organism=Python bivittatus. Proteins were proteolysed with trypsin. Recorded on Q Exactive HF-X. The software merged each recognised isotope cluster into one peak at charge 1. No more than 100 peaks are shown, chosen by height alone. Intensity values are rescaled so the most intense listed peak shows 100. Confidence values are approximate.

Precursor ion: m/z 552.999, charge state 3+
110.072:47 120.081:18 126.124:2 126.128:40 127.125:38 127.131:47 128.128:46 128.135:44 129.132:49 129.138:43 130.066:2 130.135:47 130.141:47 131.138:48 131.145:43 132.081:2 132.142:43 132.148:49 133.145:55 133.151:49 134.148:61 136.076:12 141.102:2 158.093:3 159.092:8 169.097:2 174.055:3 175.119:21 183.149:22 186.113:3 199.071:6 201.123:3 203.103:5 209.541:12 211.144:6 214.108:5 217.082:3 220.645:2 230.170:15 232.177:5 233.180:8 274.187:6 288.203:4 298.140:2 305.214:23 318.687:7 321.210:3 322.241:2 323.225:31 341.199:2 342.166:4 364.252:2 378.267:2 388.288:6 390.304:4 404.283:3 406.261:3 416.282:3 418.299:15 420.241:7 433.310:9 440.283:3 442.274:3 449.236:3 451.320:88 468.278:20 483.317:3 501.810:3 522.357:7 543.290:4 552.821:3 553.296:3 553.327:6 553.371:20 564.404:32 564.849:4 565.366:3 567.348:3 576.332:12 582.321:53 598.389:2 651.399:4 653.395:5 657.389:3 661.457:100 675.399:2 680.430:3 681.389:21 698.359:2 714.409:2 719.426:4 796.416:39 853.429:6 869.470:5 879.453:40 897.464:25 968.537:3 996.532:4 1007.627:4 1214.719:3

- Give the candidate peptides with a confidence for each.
  [TMTpro]-YNVDTVPLK[TMTpro] (confidence 0.99)

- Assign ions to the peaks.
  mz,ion
451.320,y1+
564.404,y2+
661.457,y3+
468.278,b1+
582.321,b2+
681.389,b3+
796.416,b4+
897.464,b5+
996.532,b6+
433.310,y1-H2O+
879.453,b5-H2O+
440.283,a1+
653.395,a3+
869.470,a5+
968.537,a6+
183.149,int PL-CO
199.071,int DT-H2O
201.123,int TV
211.144,int PL
217.082,int DT
136.076,imm Y
305.214,intact tag
126.124,tag reporter
126.128,tag reporter
127.125,tag reporter
127.131,tag reporter
128.128,tag reporter
128.135,tag reporter
129.132,tag reporter
129.138,tag reporter
130.135,tag reporter
130.141,tag reporter
131.138,tag reporter
131.145,tag reporter
132.142,tag reporter
132.148,tag reporter
133.145,tag reporter
133.151,tag reporter
134.148,tag reporter